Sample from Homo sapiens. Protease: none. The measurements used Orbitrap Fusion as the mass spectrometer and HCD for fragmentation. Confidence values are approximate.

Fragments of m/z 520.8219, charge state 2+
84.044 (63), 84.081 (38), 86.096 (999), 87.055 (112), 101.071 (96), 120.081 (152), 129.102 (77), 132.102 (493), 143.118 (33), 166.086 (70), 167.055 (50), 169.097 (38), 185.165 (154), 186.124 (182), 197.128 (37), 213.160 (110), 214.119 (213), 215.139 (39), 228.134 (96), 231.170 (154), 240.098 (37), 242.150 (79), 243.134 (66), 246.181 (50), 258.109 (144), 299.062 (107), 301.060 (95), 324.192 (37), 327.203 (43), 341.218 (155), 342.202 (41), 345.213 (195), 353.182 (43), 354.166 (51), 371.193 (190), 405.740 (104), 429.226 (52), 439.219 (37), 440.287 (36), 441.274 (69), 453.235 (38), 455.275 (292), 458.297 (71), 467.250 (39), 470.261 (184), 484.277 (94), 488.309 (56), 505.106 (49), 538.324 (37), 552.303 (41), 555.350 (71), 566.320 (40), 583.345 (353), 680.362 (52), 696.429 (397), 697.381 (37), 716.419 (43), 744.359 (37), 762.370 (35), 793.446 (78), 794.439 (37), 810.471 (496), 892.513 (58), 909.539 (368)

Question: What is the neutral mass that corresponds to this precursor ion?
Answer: In daltons, 1039.629, from (m/z − 1.00728) × 2.

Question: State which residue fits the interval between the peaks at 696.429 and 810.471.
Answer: The gap comes to 114.042. The residue that fits is asparagine (N), residue mass 114.043.

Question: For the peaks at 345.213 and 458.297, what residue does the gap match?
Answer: Peak-to-peak difference 113.084; matches leucine or isoleucine (L/I), residue mass 113.084.

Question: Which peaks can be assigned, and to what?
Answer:
ion	m/z
y1 +L	132.10
y2 +V	231.17
y3 +N	345.21
y4 +I	458.30
b2 +VL	213.16
b3 +Q	341.22
b4 +E	470.26
b5 +L	583.35
b6 +I	696.43
b7 +N	810.47
b8 +V	909.54
y3-H2O	327.20
y4-H2O	440.29
y4-NH3	441.27
b3-NH3	324.19
b4-NH3	453.24
b5-NH3	566.32
b7-NH3	793.45
b8-NH3	892.51
a2	185.17
a5	555.35
int NV-CO	186.12
int NV	214.12
int EL-CO	215.14
int IN	228.13
int QE-H2O	240.10
int LQ	242.15
int EL	243.13
int QE	258.11
int LQE-H2O	353.18
int LQE	371.19
int LQEL	484.28
immonium E-H2O	84.04
immonium L/I	86.10
immonium N	87.06
immonium Q	101.07

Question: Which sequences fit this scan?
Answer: VLQELINVL [99%]